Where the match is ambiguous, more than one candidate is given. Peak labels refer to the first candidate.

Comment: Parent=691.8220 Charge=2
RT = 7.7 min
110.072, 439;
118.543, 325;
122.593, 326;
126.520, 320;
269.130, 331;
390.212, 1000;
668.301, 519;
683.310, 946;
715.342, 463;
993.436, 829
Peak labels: 269.130 -> b2-NH3, 390.212 -> y3, 668.301 -> y5, 683.310 -> p-NH3^2, 715.342 -> b6, 993.436 -> b8
Interpretation: RENVTDYDSQR
Match confidence: 0.60
Precursor neutral mass: 1381.629 Da

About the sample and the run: Sampled organism(s): Saccharomyces cerevisiae. The study screens AMPylated (and phosphorylated) proteins in yeast mitochondria from wild-type cells and cells lacking the SelO-family AMPylase Fmp40. Percoll-purified mitochondria from both strains were analysed label-free, alongside Trx3-myc pull-downs from both backgrounds. A role for Atp16 serine 29 modification in ATP synthase coupling was then tested with point mutants. Percoll-gradient purified mitochondria from YPGlyA-grown cells, guanidine lysis, acetone precipitation, tryptic digestion; Evosep One with Orbitrap Exploris 480, DDA positive mode; searches include phosphoadenosine (HKSTY) and phosphorylation variable modifications. Peptides were produced with trypsin as the protease. Precursor fragmentation: HCD.